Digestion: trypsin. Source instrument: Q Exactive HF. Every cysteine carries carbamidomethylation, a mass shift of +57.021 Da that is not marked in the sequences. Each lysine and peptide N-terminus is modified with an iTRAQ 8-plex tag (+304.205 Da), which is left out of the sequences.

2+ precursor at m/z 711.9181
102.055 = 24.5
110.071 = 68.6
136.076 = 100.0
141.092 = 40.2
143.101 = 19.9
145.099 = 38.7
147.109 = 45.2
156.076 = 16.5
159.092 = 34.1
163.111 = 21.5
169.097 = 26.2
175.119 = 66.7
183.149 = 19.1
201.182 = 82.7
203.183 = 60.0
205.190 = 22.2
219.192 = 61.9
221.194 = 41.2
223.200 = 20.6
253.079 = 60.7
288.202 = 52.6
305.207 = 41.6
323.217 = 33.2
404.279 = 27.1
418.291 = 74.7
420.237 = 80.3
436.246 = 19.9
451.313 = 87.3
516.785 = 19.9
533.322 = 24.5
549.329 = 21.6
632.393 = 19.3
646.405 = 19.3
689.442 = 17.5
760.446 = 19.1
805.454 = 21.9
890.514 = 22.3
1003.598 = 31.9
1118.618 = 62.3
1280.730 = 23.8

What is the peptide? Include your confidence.
DIVQFVELR (confidence 99%)

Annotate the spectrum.
| m/z | ion |
|---|---|
| 175.12 | y1 |
| 288.20 | y2 |
| 890.51 | y7 |
| 1003.60 | y8 |
| 420.24 | b1 |
| 533.32 | b2 |
| 632.39 | b3 |
| 760.45 | b4 |
| 1118.62 | b7-NH3 |
| 102.06 | immonium E |

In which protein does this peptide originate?
Copine-3 (C7M84_000855, A0A423TVC8), residues 786 to 794; the same sequence is also encoded elsewhere (other genes: 1).

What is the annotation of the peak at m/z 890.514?
m/z 890.514 is assigned as y7, that is, the last 7 residues (VQFVELR), charge 1+.

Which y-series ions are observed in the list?
y1, y2, y7 and y8.

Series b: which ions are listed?
b1, b2, b3 and b4.